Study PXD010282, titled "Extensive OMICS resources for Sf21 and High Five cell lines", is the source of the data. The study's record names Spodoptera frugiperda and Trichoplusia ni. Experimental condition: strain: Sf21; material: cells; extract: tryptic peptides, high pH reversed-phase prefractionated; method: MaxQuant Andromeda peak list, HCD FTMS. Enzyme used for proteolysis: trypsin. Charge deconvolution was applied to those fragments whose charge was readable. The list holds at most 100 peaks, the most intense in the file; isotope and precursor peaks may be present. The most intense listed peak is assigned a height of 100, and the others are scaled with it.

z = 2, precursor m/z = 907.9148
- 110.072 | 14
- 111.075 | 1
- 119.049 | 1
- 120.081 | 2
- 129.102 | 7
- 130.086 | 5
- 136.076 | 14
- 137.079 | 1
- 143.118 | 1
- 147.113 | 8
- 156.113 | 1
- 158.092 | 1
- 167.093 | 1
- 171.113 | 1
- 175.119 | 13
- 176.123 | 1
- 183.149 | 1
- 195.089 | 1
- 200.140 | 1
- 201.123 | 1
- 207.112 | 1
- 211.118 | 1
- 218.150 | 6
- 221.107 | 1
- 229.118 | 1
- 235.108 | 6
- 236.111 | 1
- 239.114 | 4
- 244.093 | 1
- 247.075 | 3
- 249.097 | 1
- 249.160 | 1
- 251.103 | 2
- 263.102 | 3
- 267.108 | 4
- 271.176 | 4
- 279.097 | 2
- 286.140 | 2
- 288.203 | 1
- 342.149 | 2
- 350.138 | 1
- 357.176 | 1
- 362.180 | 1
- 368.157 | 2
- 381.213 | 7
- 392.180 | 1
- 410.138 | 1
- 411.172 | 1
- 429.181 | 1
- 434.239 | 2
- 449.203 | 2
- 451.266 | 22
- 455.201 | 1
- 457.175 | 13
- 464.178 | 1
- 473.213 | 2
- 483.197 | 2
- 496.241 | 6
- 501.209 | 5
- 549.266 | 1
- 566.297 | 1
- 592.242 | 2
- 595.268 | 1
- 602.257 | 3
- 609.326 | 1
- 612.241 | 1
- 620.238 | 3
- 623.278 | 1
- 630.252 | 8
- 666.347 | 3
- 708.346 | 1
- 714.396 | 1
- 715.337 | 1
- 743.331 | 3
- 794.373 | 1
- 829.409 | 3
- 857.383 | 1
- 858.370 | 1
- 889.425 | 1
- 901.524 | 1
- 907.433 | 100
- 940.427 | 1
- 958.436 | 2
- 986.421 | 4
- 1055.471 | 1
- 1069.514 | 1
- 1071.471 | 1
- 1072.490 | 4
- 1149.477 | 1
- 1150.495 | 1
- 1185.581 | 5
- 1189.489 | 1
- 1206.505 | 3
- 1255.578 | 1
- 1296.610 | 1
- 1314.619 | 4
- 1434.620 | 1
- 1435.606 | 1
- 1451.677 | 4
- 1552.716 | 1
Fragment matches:
y1: 147.113
y2: 218.150
y3: 381.213
y4: 496.241
y5: 609.326
y6: 666.347
y7: 829.409
y9: 1072.490
y10: 1185.581
y11: 1314.619
y12: 1451.677
y13: 1552.716
b2: 263.102
b4: 501.209
b5: 630.252
b6: 743.331
b7: 857.383
b8: 986.421
b9: 1149.477
b10: 1206.505
b12: 1434.620
y1-H2O: 129.102
y1-NH3: 130.086
y2-H2O: 200.140
y2-NH3: 201.123
y9-NH3: 1055.471
y11-H2O: 1296.610
b4-H2O: 483.197
b5-H2O: 612.241
b10-NH3: 1189.489
a2: 235.108
a4: 473.213
a5: 602.257
a6: 715.337
int. GI-CO: 143.118
int. GI: 171.113
int. TH-CO: 211.118
int. ID: 229.118
int. TH: 239.114
int. NE: 244.093
int. HE-H2O: 249.097
int. DY-CO: 251.103
int. HE: 267.108
int. DY: 279.097
int. GID: 286.140
int. ELN: 357.176
int. THE: 368.157
int. IDY: 392.180
int. YGID: 449.203
int. NEYG: 464.178
H immonium: 110.072
F immonium: 120.081
Y immonium: 136.076
H immonium isotope: 111.075
Y immonium isotope: 137.079
a2 isotope: 236.111
Sequence: DFTHELNEYGIDYAK (confident, 99%)
Mods: none
Calculated monoisotopic mass: 1813.8159 Da
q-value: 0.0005
Termini: one end was not made by the enzyme
Residues the ladder does not order: D1-F2